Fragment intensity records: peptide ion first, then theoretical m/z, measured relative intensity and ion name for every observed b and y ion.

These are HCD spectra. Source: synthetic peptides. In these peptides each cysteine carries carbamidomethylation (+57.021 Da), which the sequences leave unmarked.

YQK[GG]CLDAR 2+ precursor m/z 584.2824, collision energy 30
175.119 Th, 70 y_1
246.156 Th, 699 y_2
292.129 Th, 250 b_2
361.183 Th, 90 y_3
438.721 Th, 120 y_6++
474.267 Th, 80 y_4
502.751 Th, 90 y_7++
534.267 Th, 190 b_3
634.298 Th, 480 y_5
876.436 Th, 999 y_6
922.409 Th, 100 b_6
1004.494 Th, 60 y_7

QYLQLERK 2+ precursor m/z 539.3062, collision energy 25
147.113 Th, 154 y_1
292.129 Th, 461 b_2
303.214 Th, 384 y_2
393.745 Th, 230 y_6++
405.213 Th, 230 b_3
432.257 Th, 307 y_3
466.253 Th, 384 b_7++
475.277 Th, 154 y_7++
545.341 Th, 538 y_4
673.399 Th, 692 y_5
786.483 Th, 999 y_6
949.547 Th, 77 y_7

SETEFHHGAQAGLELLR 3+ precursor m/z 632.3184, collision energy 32
175.119 Th, 190 y_1
217.082 Th, 719 b_2
288.203 Th, 70 y_2
318.130 Th, 120 b_3
401.287 Th, 230 y_3
434.683 Th, 10 b_7++
447.172 Th, 30 b_4
463.194 Th, 50 b_8++
498.712 Th, 90 b_9++
530.330 Th, 350 y_4
562.741 Th, 200 b_10++
582.828 Th, 509 y_11++
598.260 Th, 110 b_11++
626.771 Th, 100 b_12++
643.414 Th, 140 y_5
651.357 Th, 320 y_12++
700.435 Th, 719 y_6
724.891 Th, 300 y_13++
731.299 Th, 50 b_6
747.834 Th, 40 b_14++
771.472 Th, 609 y_7
789.413 Th, 230 y_14++
839.937 Th, 999 y_15++
868.358 Th, 40 b_7
899.531 Th, 200 y_8
904.458 Th, 40 y_16++
925.380 Th, 30 b_8
970.568 Th, 120 y_9
996.417 Th, 80 b_9
1027.589 Th, 589 y_10
1124.476 Th, 20 b_10
1164.648 Th, 370 y_11
1252.534 Th, 20 b_12
1301.707 Th, 20 y_12

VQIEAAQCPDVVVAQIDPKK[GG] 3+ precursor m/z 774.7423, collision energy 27
228.134 Th, 589 b_2
261.156 Th, 90 y_1
341.218 Th, 150 b_3
389.251 Th, 50 y_2
470.261 Th, 70 b_4
486.303 Th, 999 y_3
506.793 Th, 40 y_8++
541.298 Th, 100 b_5
601.330 Th, 230 y_4
612.335 Th, 110 b_6
711.901 Th, 70 y_12++
714.414 Th, 240 y_5
740.394 Th, 140 b_7
791.917 Th, 140 y_13++
842.473 Th, 230 y_6
855.946 Th, 90 y_14++
891.464 Th, 110 y_15++
900.424 Th, 190 b_8
913.510 Th, 490 y_7
926.983 Th, 130 y_16++
991.504 Th, 180 y_17++
1012.579 Th, 260 y_8
1048.046 Th, 200 y_18++
1111.647 Th, 150 y_9
1211.573 Th, 130 b_11
1310.641 Th, 110 b_12
1422.795 Th, 160 y_12

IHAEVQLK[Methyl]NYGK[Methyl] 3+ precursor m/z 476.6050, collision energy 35
161.128 Th, 137 y_1
218.150 Th, 53 y_2
226.119 Th, 32 b_4++
251.150 Th, 326 b_2
322.187 Th, 32 b_3
381.213 Th, 42 y_3
439.758 Th, 116 y_7++
489.293 Th, 368 y_8++
495.256 Th, 210 y_4
553.814 Th, 263 y_9++
589.332 Th, 999 y_10++
637.367 Th, 179 y_5
657.862 Th, 53 y_11++
750.451 Th, 200 y_6
878.509 Th, 179 y_7
977.578 Th, 105 y_8
1106.620 Th, 32 y_9

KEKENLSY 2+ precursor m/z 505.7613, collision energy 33
182.081 Th, 999 y_1
258.145 Th, 90 b_2
269.113 Th, 859 y_2
315.166 Th, 40 b_5++
371.708 Th, 90 b_6++
382.197 Th, 20 y_3
386.240 Th, 50 b_3
415.224 Th, 200 b_7++
496.240 Th, 20 y_4
515.282 Th, 60 b_4
629.325 Th, 150 b_5
742.409 Th, 380 b_6
753.378 Th, 100 y_6
829.441 Th, 240 b_7
882.420 Th, 170 y_7

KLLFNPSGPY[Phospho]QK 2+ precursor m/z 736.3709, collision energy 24
147.113 Th, 180 y_1
242.186 Th, 150 b_2
275.171 Th, 30 y_2
355.270 Th, 260 b_3
502.339 Th, 290 b_4
615.254 Th, 120 y_4
615.781 Th, 30 y_10++
616.382 Th, 330 b_5
663.318 Th, 60 b_11++
672.275 Th, 300 y_5
759.307 Th, 160 y_6
800.466 Th, 160 b_7
856.360 Th, 999 y_7
970.403 Th, 370 y_8
1117.471 Th, 519 y_9
1230.555 Th, 440 y_10
1325.629 Th, 150 b_11
1343.640 Th, 200 y_11